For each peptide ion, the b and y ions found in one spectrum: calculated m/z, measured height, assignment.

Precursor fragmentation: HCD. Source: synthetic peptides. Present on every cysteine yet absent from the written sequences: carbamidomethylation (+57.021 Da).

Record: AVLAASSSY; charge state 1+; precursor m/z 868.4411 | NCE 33
284.197;1.000 <b3>
355.234;0.730 <b4>
171.113;0.330 <b2>
426.271;0.300 <b5>
269.113;0.210 <y2>
513.303;0.100 <b6>
356.145;0.080 <y3>
182.081;0.070 <y1>
443.177;0.050 <y4>
514.214;0.050 <y5>
585.251;0.030 <y6>
698.336;0.020 <y7>

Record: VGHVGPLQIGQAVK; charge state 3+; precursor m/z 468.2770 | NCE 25
615.382;1.000 <y6>
502.298;0.940 <y5>
394.724;0.420 <b8 2+>
660.383;0.410 <b7>
788.441;0.410 <b8>
743.441;0.230 <y7>
330.695;0.140 <b7 2+>
308.195;0.120 <y6 2+>
274.153;0.110 <b6 2+>
450.246;0.090 <b5>
372.224;0.080 <y7 2+>
547.299;0.080 <b6>
393.224;0.070 <b4>
147.113;0.060 <y1>
294.156;0.060 <b3>
451.266;0.060 <b9 2+>
246.181;0.040 <y2>
445.277;0.040 <y4>
579.325;0.030 <b12 2+>
505.803;0.020 <y10 2+>
652.378;0.020 <y13 2+>
856.525;0.020 <y8>
477.293;0.010 <y9 2+>

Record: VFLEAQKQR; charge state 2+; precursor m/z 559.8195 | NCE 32
872.495;1.000 <y7>
759.411;0.830 <y6>
247.144;0.640 <b2>
436.751;0.610 <y7 2+>
630.368;0.600 <y5>
510.285;0.580 <y8 2+>
560.308;0.530 <b5>
175.119;0.220 <y1>
1019.563;0.140 <y8>
303.178;0.110 <y2>
380.209;0.110 <y6 2+>
431.272;0.110 <y3>
360.228;0.090 <b3>
315.688;0.080 <y5 2+>
489.271;0.030 <b4>
280.169;0.020 <y4 2+>

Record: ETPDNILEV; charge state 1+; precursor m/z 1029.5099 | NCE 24
799.420;1.000 <y7>
670.304;0.780 <b6>
783.388;0.630 <b7>
912.431;0.630 <b8>
557.220;0.080 <b5>
360.213;0.020 <y3>
587.340;0.020 <y5>
900.467;0.020 <y8>

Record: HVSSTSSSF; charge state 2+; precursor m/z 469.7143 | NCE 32
166.086;1.000 <y1>
237.135;0.540 <b2>
253.118;0.430 <y2>
512.246;0.150 <b5>
599.278;0.150 <b6>
324.167;0.120 <b3>
686.310;0.110 <b7>
411.199;0.090 <b4>
773.342;0.070 <b8>
387.175;0.050 <b8 2+>

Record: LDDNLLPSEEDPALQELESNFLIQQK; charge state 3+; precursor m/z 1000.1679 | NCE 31
571.272;1.000 <b5>
403.230;0.790 <y3>
516.314;0.710 <y4>
458.188;0.690 <b4>
684.356;0.610 <b6>
1106.584;0.570 <y9>
977.541;0.550 <y8>
275.171;0.340 <y2>
629.398;0.340 <y5>
1219.668;0.340 <y10>
1348.711;0.330 <y11>
776.466;0.240 <y6>
147.113;0.230 <y1>
890.509;0.160 <y7>
1476.769;0.160 <y12>
229.118;0.070 <b2>
879.475;0.060 <y15 2+>

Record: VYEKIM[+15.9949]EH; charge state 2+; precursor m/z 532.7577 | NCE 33
156.077;1.000 <y1>
802.376;0.420 <y6>
483.223;0.380 <y7 2+>
263.139;0.220 <b2>
673.334;0.200 <y5>
432.155;0.190 <y3>
545.239;0.180 <y4>
965.440;0.140 <y7>
285.119;0.090 <y2>
401.692;0.060 <y6 2+>
633.361;0.060 <b5>
909.439;0.060 <b7>